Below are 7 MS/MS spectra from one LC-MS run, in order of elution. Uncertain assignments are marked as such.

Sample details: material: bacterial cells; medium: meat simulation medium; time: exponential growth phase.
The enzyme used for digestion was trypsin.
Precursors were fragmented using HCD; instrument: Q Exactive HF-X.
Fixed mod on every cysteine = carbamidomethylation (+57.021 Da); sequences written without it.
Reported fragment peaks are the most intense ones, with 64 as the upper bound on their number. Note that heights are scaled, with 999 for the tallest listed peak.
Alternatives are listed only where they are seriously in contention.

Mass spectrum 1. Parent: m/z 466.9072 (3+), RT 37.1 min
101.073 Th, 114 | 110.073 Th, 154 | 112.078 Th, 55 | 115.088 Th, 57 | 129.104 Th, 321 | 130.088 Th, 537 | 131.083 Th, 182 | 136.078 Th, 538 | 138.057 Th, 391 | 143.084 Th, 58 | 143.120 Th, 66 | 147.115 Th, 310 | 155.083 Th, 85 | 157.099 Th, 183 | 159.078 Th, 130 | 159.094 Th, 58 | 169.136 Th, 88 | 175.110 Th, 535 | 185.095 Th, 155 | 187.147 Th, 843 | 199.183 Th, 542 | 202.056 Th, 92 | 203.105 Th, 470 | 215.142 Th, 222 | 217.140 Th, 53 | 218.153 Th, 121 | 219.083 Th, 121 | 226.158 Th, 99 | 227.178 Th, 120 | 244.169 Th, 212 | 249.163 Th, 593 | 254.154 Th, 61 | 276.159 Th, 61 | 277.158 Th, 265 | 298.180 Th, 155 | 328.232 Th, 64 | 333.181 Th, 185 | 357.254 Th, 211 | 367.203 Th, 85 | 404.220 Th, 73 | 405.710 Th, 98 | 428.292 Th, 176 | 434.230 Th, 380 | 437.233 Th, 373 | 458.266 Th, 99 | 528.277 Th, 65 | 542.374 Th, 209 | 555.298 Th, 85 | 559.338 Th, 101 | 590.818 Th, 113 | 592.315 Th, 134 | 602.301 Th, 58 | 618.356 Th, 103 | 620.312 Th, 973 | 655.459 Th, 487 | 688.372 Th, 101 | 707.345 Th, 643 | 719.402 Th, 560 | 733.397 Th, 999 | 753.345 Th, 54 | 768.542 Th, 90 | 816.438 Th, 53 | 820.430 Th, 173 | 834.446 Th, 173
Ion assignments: {"y1": 147.115, "y2": 218.153, "y4": 428.292, "y5": 559.338, "y10++": 555.298, "y11++": 590.818, "b2": 219.083, "y1-H2O": 129.104, "y1-NH3": 130.088, "y7-NH3++": 404.220, "b2-CH4SO": 155.083, "imm Q": 101.073, "imm H": 110.073}
Potential peptides: {"AM[Oxidation]AGLDQHMPLAK": 0.85}

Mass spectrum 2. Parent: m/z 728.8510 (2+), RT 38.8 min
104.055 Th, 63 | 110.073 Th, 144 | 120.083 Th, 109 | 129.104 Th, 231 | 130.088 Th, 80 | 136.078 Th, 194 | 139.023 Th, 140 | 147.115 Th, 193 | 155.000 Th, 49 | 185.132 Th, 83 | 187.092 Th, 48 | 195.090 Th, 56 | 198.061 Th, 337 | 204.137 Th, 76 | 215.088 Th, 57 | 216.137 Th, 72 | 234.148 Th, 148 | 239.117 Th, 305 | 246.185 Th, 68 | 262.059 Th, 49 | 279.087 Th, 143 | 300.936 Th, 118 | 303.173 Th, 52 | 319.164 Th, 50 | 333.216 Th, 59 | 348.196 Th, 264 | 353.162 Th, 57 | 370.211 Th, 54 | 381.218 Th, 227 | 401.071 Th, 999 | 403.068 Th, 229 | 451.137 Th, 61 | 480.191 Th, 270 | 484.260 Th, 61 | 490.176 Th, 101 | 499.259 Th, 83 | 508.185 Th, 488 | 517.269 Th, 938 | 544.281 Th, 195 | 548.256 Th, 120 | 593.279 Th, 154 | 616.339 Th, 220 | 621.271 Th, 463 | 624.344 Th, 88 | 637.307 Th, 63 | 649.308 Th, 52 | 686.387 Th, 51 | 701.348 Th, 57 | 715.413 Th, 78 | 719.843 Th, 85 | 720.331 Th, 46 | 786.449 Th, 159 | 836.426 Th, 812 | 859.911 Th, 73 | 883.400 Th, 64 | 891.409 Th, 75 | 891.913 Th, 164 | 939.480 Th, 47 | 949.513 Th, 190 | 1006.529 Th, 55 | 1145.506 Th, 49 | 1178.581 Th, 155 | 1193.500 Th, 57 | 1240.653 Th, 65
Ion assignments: {"y1": 147.115, "y2": 246.185, "y3": 333.216, "y6": 624.344, "y8": 836.426, "y9": 949.513, "b5": 508.185, "b6": 621.271, "y1-H2O": 129.104, "y1-NH3": 130.088, "b5-H2O": 490.176, "b12-H2O": 1193.500, "a5": 480.191, "a6": 593.279, "precursor-H2O++": 719.843, "precursor-NH3++": 720.331, "imm H": 110.073, "imm F": 120.083}
Potential peptides: {"N[Ammonia-loss]GESHLPDGSFSVK": 0.35}

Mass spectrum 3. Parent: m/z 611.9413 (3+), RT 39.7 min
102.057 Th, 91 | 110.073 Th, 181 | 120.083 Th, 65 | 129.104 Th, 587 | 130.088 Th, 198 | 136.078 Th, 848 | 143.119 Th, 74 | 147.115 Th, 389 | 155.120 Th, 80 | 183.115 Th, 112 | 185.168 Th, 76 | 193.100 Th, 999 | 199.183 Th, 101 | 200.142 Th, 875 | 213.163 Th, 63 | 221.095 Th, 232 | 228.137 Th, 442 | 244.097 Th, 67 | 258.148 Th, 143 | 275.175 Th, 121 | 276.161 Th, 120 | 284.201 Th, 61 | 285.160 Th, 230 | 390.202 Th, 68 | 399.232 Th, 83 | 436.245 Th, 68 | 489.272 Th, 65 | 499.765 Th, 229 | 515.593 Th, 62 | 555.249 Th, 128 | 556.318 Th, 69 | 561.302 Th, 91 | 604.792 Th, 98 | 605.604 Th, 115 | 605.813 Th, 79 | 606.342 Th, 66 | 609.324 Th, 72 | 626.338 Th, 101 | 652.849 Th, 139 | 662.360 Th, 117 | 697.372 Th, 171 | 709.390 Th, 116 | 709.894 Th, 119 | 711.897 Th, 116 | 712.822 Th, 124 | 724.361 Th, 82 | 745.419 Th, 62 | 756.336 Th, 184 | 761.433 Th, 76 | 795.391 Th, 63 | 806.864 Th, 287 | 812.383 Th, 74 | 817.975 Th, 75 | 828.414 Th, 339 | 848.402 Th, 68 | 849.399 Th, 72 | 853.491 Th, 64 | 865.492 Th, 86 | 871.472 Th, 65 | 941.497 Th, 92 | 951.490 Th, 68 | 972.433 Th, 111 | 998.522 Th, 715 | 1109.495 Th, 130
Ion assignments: {"y1": 147.115, "y2": 276.161, "y6": 812.383, "y7": 972.433, "y8": 1109.495, "y8++": 555.249, "y9++": 604.792, "y11++": 712.822, "y12++": 756.336, "y13++": 806.864, "b2": 221.095, "y1-H2O": 129.104, "y1-NH3": 130.088, "y2-H2O": 258.148, "a2": 193.100, "precursor-H2O+++": 605.604, "imm E": 102.057, "imm H": 110.073, "imm Y": 136.078}
Potential peptides: {"GYTSSEVHCMEYIEK picked at isotope +1": 0.99}

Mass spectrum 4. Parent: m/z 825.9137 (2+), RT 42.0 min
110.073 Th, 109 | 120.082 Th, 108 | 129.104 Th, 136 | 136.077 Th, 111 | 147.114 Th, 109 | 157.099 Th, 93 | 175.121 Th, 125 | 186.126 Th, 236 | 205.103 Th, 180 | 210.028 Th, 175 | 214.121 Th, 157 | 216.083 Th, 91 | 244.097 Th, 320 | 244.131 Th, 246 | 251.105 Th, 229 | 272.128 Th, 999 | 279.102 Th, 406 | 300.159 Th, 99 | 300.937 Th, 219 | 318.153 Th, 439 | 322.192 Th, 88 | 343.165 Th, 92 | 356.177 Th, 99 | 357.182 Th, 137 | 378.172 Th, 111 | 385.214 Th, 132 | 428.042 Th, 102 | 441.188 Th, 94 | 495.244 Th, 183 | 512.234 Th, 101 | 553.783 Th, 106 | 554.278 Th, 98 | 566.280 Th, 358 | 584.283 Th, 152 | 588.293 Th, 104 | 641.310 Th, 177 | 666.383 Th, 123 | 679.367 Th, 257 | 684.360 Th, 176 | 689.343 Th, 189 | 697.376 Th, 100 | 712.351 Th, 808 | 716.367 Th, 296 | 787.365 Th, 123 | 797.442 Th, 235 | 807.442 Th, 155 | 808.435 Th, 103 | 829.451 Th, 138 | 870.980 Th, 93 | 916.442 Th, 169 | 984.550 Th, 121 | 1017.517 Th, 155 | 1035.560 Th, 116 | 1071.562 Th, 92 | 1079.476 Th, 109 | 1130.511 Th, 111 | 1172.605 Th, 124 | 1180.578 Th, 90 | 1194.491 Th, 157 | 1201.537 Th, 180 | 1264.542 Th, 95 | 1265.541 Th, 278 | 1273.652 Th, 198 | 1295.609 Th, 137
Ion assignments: {"y1": 147.114, "y8": 716.367, "y9": 829.451, "y11": 1071.562, "y12": 1172.605, "y13": 1273.652, "b2": 279.102, "b3": 378.172, "y1-H2O": 129.104, "a2": 251.105, "imm Y": 136.077}
Potential peptides: {"DYVTTNQIGSTGD[Dehydrated]GIK": 0.15, "DYVTTNQIGST[Dehydrated]GDGIK": 0.10, "DYVTTNQIGS[Dehydrated]TGDGIK": 0.10}

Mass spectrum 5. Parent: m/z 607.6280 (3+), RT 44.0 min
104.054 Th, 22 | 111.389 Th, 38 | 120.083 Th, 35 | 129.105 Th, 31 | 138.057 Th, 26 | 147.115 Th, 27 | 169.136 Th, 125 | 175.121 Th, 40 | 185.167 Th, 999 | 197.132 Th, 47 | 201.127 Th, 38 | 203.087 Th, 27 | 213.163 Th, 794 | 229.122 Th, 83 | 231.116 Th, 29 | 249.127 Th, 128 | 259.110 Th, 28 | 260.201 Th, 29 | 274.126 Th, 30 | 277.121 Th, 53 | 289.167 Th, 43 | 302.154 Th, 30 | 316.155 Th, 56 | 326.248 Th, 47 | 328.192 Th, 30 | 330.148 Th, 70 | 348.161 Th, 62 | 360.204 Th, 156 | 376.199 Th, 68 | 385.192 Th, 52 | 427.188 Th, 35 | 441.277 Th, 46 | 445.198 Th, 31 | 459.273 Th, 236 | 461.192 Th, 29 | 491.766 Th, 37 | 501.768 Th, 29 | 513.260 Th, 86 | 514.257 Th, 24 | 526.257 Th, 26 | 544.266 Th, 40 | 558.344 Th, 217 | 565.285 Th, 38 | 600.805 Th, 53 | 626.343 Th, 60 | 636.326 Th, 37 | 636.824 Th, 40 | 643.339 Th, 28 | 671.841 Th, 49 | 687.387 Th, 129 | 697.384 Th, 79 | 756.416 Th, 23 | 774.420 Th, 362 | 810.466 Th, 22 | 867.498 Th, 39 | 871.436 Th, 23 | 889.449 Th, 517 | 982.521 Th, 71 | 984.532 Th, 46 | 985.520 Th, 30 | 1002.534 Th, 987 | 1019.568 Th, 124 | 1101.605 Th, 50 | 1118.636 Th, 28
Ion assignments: {"y1": 175.121, "y4": 376.199, "y5": 513.260, "y6": 626.343, "y7": 697.384, "y8": 810.466, "y9": 867.498, "y10": 982.521, "y10++": 491.766, "y11++": 565.285, "y12++": 600.805, "y13++": 636.326, "y14++": 671.841, "b2": 277.121, "b3": 348.161, "y3-NH3": 302.154, "b2-H2O": 259.110, "b3-H2O": 330.148, "b4-H2O": 461.192, "a2": 249.127, "imm M": 104.054, "imm F": 120.083, "y13++ 13C": 636.824}
Potential peptides: {"EFAMAAAM[Oxidation]N[Deamidated]GIALHGGSR": 0.90}

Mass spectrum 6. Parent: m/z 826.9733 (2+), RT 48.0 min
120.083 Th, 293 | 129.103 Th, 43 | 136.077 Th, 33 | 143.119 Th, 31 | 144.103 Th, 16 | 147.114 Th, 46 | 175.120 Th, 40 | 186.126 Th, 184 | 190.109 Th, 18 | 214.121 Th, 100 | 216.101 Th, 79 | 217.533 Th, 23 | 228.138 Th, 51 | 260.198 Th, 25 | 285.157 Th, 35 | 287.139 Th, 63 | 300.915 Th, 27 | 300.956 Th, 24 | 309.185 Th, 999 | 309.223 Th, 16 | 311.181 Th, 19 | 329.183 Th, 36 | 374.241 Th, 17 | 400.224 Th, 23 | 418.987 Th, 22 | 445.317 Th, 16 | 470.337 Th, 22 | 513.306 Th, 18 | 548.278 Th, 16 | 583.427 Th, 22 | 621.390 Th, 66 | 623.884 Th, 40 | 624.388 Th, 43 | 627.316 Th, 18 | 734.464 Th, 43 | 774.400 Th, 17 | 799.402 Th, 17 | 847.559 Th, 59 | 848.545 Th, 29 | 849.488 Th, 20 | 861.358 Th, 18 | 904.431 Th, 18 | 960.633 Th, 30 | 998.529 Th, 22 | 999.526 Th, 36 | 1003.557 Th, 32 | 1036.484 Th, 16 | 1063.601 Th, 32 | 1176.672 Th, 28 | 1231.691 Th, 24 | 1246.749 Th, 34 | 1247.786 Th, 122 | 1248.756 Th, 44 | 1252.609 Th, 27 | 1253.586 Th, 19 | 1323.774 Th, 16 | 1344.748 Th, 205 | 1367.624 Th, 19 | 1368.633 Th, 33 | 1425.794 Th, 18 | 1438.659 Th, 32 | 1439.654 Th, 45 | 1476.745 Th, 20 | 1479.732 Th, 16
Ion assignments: {"y1": 147.114, "y4": 445.317, "y10": 1063.601, "y11": 1176.672, "y12": 1323.774, "b2": 228.138, "b3": 329.183, "y1-H2O": 129.103, "b7-NH3": 774.400, "imm F": 120.083}
Potential peptides: {"VQTFLTTTSLDGIKK picked at isotope +1": 0.60}

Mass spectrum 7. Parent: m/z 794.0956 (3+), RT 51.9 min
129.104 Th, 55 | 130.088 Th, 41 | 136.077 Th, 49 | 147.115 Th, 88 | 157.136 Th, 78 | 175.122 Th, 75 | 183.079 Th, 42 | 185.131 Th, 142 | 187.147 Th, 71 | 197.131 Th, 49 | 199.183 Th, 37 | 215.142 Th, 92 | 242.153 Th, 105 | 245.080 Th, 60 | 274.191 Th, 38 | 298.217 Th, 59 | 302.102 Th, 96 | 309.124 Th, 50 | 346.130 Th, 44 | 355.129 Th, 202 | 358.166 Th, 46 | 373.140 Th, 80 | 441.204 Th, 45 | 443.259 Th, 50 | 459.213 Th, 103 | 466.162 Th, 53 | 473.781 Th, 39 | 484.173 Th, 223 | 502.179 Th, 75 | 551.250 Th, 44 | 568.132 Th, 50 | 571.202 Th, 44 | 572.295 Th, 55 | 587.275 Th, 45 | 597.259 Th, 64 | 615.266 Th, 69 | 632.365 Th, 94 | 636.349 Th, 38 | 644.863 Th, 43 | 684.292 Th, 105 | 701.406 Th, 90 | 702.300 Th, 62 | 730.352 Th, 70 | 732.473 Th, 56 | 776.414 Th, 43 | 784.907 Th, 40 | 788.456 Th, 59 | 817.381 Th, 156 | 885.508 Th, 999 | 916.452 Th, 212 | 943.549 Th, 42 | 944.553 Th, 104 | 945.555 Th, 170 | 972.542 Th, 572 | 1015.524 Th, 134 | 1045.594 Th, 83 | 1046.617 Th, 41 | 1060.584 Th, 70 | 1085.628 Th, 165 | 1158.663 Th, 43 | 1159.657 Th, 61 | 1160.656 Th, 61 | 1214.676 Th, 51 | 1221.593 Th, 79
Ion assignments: {"y1": 147.115, "y11": 1221.593, "b10": 1045.594, "b11": 1158.663, "y1-NH3": 130.088, "b11 13C": 1159.657, "b11 13C2": 1160.656}
Potential peptides: {"LGIPHNQTIAIGDNTNDLTMIK picked at isotope +1": 0.40}